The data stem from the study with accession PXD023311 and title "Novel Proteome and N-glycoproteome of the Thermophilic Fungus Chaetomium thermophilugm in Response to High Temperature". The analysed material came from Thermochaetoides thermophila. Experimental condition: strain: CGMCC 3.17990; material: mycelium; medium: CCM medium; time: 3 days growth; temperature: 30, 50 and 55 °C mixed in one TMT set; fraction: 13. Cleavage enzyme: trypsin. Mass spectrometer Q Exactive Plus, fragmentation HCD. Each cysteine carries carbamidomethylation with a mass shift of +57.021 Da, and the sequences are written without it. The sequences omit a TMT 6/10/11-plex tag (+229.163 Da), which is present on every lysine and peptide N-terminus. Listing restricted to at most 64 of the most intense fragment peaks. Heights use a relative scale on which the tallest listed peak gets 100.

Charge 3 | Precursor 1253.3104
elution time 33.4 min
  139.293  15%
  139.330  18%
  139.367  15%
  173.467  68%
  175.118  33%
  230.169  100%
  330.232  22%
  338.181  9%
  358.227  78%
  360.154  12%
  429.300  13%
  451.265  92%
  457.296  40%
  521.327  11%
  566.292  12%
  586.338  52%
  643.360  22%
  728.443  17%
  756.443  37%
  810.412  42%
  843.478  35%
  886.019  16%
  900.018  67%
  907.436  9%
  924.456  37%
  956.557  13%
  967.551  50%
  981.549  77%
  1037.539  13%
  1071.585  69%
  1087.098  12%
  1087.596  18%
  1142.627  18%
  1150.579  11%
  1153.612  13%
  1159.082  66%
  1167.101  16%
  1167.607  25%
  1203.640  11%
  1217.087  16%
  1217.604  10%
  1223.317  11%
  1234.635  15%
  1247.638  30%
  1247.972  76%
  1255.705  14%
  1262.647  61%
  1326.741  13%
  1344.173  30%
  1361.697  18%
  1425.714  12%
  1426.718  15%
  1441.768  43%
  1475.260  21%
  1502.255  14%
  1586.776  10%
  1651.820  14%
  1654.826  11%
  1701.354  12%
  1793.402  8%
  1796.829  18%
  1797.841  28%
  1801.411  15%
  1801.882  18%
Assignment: QVEGLSLDALADKYPNCYPQINPFDLYR
Estimated probability: 99%
Alternatives: n/a
Share of listed intensity explained: 78%
Bonds covered: 24 of 27
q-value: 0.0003
Protein: arginine--tRNA ligase (CTHT_0039930, G0S8Q1)
Location: 13-40
Species: Chaetomium thermophilum
Precursor neutral mass: 3756.909 Da
What each peak is: 175.118 y1, 230.169 whole tag, 330.232 a1, 338.181 y2, 358.227 b1, 360.154 internal-PFD, 429.300 a2, 451.265 y3, 457.296 b2, 521.327 internal-KY, 566.292 y4, 586.338 b3, 643.360 b4, 728.443 a5, 756.443 b5, 810.412 y6, 843.478 b6, 900.018 b13++, 907.436 y7-NH3, 924.456 y7, 956.557 b7, 981.549 b14++, 1037.539 y8, 1071.585 b8, 1087.098 b16++, 1087.596 b16++ M+1, 1142.627 b9, 1150.579 y16-NH3++, 1159.082 y16++, 1167.101 b17++, 1167.607 b17++ M+1, 1247.638 precursor-NH3+++, 1247.972 precursor-NH3+++ M+1, 1255.705 b10, 1262.647 y10, 1326.741 b11, 1344.173 y20++, 1425.714 y11, 1426.718 y11 M+1, 1441.768 b12, 1796.829 y14, 1797.841 y14 M+1